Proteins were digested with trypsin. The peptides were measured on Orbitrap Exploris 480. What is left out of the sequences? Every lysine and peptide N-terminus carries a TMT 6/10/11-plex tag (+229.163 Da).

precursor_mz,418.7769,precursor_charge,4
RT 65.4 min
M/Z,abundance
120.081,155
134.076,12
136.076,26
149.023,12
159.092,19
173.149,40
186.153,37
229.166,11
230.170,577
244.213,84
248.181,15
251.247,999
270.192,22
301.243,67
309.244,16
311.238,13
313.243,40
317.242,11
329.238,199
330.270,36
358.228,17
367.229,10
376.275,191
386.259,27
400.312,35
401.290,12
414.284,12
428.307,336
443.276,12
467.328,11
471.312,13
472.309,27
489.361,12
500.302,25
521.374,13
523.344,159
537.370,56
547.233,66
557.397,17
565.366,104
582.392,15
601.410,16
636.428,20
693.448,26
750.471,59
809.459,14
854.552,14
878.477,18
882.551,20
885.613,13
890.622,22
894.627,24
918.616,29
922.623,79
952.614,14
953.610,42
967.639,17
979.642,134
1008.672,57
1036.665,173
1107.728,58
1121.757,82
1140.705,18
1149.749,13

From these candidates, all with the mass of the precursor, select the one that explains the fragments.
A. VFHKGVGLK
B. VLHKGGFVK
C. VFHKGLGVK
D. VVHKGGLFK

VVHKGGLFK, candidate D.

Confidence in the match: 99%
Peak identities: 376.275 y1 +K | 523.344 y2 +F | 636.428 y3 +L | 693.448 y4 +G | 750.471 y5 +G | 1107.728 y6 +K | 329.238 b1 +V | 428.307 b2 +V | 565.366 b3 +H | 922.623 b4 +K | 979.642 b5 +G | 1036.665 b6 +G | 1149.749 b7 +L | 367.229 y5-NH3++ | 301.243 a1 | 400.312 a2 | 537.370 a3 | 894.627 a4 | 1008.672 a6 | 1121.757 a7 | 472.309 int. KGG | 120.081 imm. F | 230.170 cleaved tag